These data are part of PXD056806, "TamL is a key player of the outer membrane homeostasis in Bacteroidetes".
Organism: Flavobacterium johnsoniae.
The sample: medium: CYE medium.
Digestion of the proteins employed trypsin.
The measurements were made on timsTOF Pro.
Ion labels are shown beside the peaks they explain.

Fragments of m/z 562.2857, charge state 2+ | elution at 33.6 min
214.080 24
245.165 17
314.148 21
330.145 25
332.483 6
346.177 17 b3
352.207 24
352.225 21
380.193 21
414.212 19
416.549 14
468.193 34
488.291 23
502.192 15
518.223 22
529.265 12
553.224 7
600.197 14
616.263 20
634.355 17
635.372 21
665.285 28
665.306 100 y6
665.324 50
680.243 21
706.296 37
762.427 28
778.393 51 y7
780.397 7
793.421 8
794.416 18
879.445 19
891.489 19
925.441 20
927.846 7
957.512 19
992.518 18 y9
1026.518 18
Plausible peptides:
1. MTLISTDNTK, 90%
Calculated mass: 1122.5591 Da
Precursor error: -2.0 ppm
Explained intensity: 22%
Measured neutral mass: 1122.557 Da
Order not shown by the fragments: T2-L3, S5-K10